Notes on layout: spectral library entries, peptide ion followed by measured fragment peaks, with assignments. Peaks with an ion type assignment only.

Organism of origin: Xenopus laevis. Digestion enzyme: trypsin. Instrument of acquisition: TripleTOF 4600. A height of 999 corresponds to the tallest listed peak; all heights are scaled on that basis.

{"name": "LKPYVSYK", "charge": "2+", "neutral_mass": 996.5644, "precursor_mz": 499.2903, "mzs": [397.214,447.228,496.275,659.351,756.403], "intensities": [83,158,124,83,999], "label": ["y3","internal PYVS","y4","y5","y6"]}
ID confidence: 99%

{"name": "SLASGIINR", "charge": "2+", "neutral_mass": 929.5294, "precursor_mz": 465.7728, "mzs": [272.156,289.162,416.213,515.336,555.318,572.359,659.387,730.426,930.542], "intensities": [159,66,70,70,70,364,679,999,237], "label": ["b3","y2","b5","y4","y5-NH3","y5","y6","y7","parent"]}
ID confidence: 99%

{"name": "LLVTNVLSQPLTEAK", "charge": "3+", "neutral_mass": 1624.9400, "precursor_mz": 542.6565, "mzs": [216.100,227.177,315.170,329.183,347.197,427.290,448.244,523.324,524.317,561.329,622.382,623.390,640.412,658.378,768.429,769.415,786.445,822.530,823.482,840.534,856.455,873.474,968.570,986.569], "intensities": [114,91,97,70,54,40,163,54,54,51,32,119,440,999,38,115,76,19,27,32,32,476,60,168], "label": ["internal TN","b2","internal VTN","y3-H2O","y3","b4","y4","b5-H2O","b5-NH3","y5","b6-H2O","b6-NH3","b6","y6","y7-H2O","y7-NH3","y7","b8-H2O","b8-NH3","b8","y8-NH3","y8","b9","y9"]}
ID confidence: 99%

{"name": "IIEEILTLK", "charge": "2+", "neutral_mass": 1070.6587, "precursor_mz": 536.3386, "mzs": [227.173,259.093,361.243,372.180,474.334,485.267,587.422,598.345,698.448,716.459,794.484,827.493,845.507,940.591,958.595], "intensities": [71,96,142,73,133,78,126,27,27,203,14,66,999,21,258], "label": ["b2","internal EE","y3","internal IEE","y4","b4","y5","b5","y6-H2O","y6","b7-H2O","y7-H2O","y7","y8-H2O","y8"]}
ID confidence: 99%

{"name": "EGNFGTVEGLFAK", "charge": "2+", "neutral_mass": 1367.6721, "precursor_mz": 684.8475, "mzs": [283.102,301.119,318.185,365.223,430.177,535.326,664.380,763.443,864.497,903.511,921.510,986.460,1050.587,1068.576], "intensities": [350,125,92,340,125,375,367,316,375,75,999,50,50,283], "label": ["b3-H2O","b3","internal GLF","y3","b4-H2O","y5","y6","y7","y8","y9-H2O","y9","b10-H2O","y10-H2O","y10"]}
ID confidence: 99%